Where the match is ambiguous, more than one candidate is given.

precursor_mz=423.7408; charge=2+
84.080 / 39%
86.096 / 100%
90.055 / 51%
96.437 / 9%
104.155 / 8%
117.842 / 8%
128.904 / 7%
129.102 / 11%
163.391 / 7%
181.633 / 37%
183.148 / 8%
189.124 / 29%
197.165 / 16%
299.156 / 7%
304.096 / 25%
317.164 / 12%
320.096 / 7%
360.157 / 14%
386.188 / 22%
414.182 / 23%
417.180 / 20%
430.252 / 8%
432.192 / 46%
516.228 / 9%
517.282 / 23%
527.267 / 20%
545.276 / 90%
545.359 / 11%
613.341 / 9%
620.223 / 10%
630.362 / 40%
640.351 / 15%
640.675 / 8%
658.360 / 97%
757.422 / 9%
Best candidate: KGMDLLVA
Chance of being right: 99%
Modifications: none; Calculated monoisotopic mass: 845.4681 Da; Precursor error: -1.2 ppm; Peptide ends: one end was not made by the enzyme; Residues the ladder does not order: K1-M3
Labelled peaks: 84.080 imm K-NH3, 86.096 imm L/I, 90.055 y1, 189.124 y2, 299.156 b3-H2O, 304.096 internal-GMD, 317.164 b3, 360.157 internal-MDL, 414.182 b4-H2O, 417.180 internal-GMDL, 432.192 b4, 517.282 a5, 527.267 b5-H2O, 545.276 b5, 630.362 a6, 640.351 b6-H2O, 658.360 b6, 757.422 b7

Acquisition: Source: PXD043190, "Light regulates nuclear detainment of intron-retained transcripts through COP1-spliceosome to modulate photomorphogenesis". In terms of species, the sample is from Arabidopsis thaliana. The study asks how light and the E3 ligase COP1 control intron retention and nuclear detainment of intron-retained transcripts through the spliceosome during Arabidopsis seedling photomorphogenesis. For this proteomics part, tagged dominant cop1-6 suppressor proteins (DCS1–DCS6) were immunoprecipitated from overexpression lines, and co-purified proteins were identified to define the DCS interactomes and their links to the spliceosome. Sample conditions: genotype: DCS1 overexpression (YFP tag); treatment: immunoprecipitation bait DCS1 (YFP tag). Proteins were subjected to digestion with trypsin. Instrument: Orbitrap Fusion; fragmentation: HCD.